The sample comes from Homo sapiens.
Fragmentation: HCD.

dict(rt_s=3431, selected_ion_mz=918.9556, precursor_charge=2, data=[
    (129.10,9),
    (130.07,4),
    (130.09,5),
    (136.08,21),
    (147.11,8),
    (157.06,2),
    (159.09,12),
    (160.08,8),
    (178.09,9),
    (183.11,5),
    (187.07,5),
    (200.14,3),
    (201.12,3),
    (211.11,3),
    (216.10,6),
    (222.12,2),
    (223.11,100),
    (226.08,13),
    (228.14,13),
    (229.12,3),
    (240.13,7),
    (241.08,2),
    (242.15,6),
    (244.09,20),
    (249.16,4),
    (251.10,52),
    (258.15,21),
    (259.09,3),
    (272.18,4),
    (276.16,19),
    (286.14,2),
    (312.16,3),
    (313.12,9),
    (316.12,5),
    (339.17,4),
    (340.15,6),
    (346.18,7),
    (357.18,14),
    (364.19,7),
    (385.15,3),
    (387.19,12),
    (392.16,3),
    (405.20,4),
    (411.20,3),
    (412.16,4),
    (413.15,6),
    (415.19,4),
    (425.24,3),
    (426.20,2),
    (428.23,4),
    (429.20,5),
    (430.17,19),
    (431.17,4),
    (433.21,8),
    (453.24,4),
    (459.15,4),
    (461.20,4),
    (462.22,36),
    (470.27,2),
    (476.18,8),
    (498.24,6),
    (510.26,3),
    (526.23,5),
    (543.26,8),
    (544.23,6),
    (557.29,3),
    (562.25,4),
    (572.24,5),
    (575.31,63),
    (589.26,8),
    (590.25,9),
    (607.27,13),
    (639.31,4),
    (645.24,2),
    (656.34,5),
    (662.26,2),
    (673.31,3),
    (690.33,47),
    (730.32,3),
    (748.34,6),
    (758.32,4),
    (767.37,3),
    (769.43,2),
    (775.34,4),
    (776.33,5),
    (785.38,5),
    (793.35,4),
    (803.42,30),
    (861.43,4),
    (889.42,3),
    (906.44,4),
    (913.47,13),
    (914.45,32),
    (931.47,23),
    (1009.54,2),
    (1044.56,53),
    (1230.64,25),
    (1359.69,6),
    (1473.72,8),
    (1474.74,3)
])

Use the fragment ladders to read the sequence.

For precursor m/z 918.9556 and charge 2+: neutral mass 1835.897 Da.

Stepping through the y ions from the C-terminus, beginning from water plus a proton (19.018):
y1 147.11: +128.09 = K
y2 276.16: +129.05 = E
y3 405.20: +129.04 = E
y4 462.22: +57.02 = G
y5 575.31: +113.09 = L/I
y6 690.33: +115.02 = D
y7 803.42: +113.09 = L/I
y8 931.47: +128.05 = Q
y9 1044.56: +113.09 = L/I
y10 1230.64: +186.08 = W
y11 1359.69: +129.05 = E
y12 1473.72: +114.03 = N
From the end of the y ladder to the whole peptide (MH+): 363.18 = residues not identified by this step

b ladder from the N-terminus, baseline proton = 1.007:
b2 251.10: +250.09 = possibly S + Y
b3 364.19: +113.09 = L/I
b5 607.27: +243.08 = possibly D + Q, or E + N
b6 793.35: +186.08 = W
b7 906.44: +113.09 = L/I

What the steps support is <250.09>LNEWLQLDLGEEK; they leave the rest open. Each L may be isoleucine.

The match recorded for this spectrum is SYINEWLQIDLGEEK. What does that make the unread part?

250.09: SY, 250.095 by calculation
Whole peptide: calculated 1835.894 Da, measured 1835.897.

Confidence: 0.99
Identified fragments:
m/z 147.11: y1+ +K
m/z 276.16: y2+ +E
m/z 405.20: y3+ +E
m/z 462.22: y4+ +G
m/z 575.31: y5+ +L
m/z 690.33: y6+ +D
m/z 803.42: y7+ +I
m/z 931.47: y8+ +Q
m/z 1044.56: y9+ +L
m/z 1230.64: y10+ +W
m/z 1359.69: y11+ +E
m/z 1473.72: y12+ +N
m/z 251.10: b2+ +SY
m/z 364.19: b3+ +I
m/z 607.27: b5+ +NE
m/z 793.35: b6+ +W
m/z 906.44: b7+ +L
m/z 129.10: y1-H2O+
m/z 130.09: y1-NH3+
m/z 258.15: y2-H2O+
m/z 387.19: y3-H2O+
m/z 557.29: y5-H2O+
m/z 673.31: y6-NH3+
m/z 913.47: y8-H2O+
m/z 914.45: y8-NH3+
m/z 346.18: b3-H2O+
m/z 461.20: b4-NH3+
m/z 589.26: b5-H2O+
m/z 590.25: b5-NH3+
m/z 775.34: b6-H2O+
m/z 776.33: b6-NH3+
m/z 889.42: b7-NH3+
m/z 223.11: a2+
m/z 187.07: int. GE
m/z 200.14: int. IN-CO
m/z 201.12: int. ID-CO
m/z 216.10: int. NE-CO
m/z 226.08: int. NE-H2O
m/z 228.14: int. IN
m/z 229.12: int. ID
m/z 241.08: int. EE-H2O
m/z 242.15: int. LQ
m/z 244.09: int. NE
m/z 259.09: int. EE
m/z 286.14: int. DLG
m/z 339.17: int. INE-H2O
m/z 357.18: int. INE
m/z 412.16: int. NEW-H2O
m/z 415.19: int. DLGE
m/z 428.23: int. WLQ
m/z 429.20: int. LGEE
m/z 430.17: int. NEW
m/z 543.26: int. INEW
m/z 136.08: imm. Y
m/z 159.09: imm. W